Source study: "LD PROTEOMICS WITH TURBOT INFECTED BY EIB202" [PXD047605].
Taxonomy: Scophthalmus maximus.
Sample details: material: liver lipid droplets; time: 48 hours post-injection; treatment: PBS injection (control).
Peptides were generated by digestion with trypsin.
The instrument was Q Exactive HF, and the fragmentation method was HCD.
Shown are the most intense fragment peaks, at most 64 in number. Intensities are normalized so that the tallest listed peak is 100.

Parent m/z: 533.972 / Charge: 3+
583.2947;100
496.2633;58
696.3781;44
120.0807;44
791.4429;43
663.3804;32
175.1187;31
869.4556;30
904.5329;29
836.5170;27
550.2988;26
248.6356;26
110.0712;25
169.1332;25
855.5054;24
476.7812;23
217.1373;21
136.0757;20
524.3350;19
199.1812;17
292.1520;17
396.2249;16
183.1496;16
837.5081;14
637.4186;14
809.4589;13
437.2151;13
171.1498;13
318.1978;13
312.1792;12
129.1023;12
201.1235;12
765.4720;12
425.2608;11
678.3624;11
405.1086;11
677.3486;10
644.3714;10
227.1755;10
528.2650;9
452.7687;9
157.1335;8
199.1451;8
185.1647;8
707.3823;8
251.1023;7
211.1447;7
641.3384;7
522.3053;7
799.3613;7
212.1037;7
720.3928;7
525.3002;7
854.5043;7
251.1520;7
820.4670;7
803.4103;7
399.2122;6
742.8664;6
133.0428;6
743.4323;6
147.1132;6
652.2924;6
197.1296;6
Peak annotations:
110.0712	immonium H
157.1335	a2
175.1187	y1
199.1812	int. LI-CO
201.1235	int. LS
227.1755	int. LI
248.6356	y4^2
251.1520	int. LH
292.1520	y5^2
312.1792	y2
396.2249	b7^2
399.2122	y3
437.2151	b4
452.7687	b8^2
496.2633	y4
522.3053	a5
550.2988	b5
583.2947	y5
663.3804	b6
678.3624	y6-H2O
696.3781	y6
791.4429	b7
809.4589	y7
904.5329	b8
Best candidate: ALHDLIQLLSPSHR (0.99)
PTMs: none | Formula: C71H118N22O20 | Calculated mass: 1598.8893 Da | Precursor neutral mass: 1598.894 Da | Order not shown by the fragments: A1-D4